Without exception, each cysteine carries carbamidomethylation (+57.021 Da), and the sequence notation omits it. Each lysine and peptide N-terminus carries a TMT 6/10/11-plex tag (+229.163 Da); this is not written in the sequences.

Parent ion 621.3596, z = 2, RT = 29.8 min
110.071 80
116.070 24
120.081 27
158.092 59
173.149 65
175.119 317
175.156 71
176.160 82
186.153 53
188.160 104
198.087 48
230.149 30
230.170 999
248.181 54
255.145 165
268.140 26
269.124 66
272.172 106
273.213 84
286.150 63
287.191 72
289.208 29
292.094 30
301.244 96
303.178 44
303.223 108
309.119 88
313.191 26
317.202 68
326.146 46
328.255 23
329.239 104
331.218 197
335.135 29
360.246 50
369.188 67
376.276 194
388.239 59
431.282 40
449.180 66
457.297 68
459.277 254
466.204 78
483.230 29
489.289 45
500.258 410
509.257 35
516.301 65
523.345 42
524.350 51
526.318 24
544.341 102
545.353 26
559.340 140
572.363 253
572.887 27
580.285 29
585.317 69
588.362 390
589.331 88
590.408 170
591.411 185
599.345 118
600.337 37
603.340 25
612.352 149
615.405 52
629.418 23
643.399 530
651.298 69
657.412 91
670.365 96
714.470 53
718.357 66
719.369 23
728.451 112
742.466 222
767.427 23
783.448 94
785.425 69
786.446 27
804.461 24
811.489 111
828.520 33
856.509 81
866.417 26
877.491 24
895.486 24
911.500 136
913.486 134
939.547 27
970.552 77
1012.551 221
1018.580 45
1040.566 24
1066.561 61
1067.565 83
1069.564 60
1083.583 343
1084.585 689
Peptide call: VQSLAQNPR
Probability: 99%
Chemical formula: C50[13C]4H93N16[15N]O16
Calculated monoisotopic mass: 1240.7091 Da
Error: -3.6 ppm
Intensity explained: 26%
Ion assignments: y1-17 (158.092), y1 (175.119), cleaved tag (230.170), y2-17 (255.145), y2 (272.172), a1 (301.244), b1 (329.239), y3-17 (369.188), b2 (457.297), b3-18 (526.318), p-18^2 (612.352), a4 (629.418), b4 (657.412), b5 (728.451), y7 (785.425), a6 (828.520), b6 (856.509), y8 (913.486), b7 (970.552)

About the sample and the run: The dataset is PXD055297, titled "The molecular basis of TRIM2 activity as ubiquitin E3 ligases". Species listed for the study: Homo sapiens and Mus musculus. Recorded for this sample: method: TMT isobaric labelling, high pH reversed-phase fractionation, nanoLC-MS/MS DDA; fraction: fraction 10. The digestion used trypsin. The spectra were recorded with HCD fragmentation.